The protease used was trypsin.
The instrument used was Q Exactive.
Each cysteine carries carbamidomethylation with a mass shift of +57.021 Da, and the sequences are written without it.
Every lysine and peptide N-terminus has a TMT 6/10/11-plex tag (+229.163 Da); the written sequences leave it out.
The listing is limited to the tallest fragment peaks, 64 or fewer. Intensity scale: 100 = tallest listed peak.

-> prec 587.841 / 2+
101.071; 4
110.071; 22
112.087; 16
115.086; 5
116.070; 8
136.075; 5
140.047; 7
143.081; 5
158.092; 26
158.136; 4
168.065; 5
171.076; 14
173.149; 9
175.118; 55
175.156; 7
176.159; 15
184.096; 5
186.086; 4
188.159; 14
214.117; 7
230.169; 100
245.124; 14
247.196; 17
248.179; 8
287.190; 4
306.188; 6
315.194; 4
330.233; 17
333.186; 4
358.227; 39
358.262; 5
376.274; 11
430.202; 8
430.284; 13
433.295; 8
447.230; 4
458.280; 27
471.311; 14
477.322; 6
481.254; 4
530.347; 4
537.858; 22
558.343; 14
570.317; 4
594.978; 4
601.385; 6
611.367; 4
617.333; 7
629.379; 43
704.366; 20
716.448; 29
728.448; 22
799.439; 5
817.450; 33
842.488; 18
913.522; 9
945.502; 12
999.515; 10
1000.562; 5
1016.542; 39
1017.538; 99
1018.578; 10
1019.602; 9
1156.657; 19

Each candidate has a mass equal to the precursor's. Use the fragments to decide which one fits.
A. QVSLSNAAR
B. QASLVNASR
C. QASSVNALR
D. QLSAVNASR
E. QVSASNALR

(D)
For the b and y ions, the match counts are 4 for A, 10 for B, 4 for C, 14 for D and 4 for E.

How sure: 99%
Fragment annotation:
m/z 230.169: intact tag
m/z 175.118: y1
m/z 629.379: b4
m/z 358.227: b1
m/z 817.450: y8
m/z 158.092: y1-NH3
m/z 728.448: b5
m/z 704.366: y7
m/z 842.488: b6
m/z 330.233: a1
m/z 112.087: immonium R-NH3
m/z 245.124: y2-NH3
m/z 558.343: b3
m/z 471.311: b2
m/z 913.522: b7
m/z 430.202: y4-NH3
m/z 617.333: y6
m/z 601.385: a4
m/z 799.439: y8-H2O
m/z 1000.562: b8
m/z 101.071: immonium Q
m/z 447.230: y4
m/z 333.186: y3
m/z 530.347: a3
m/z 611.367: b4-H2O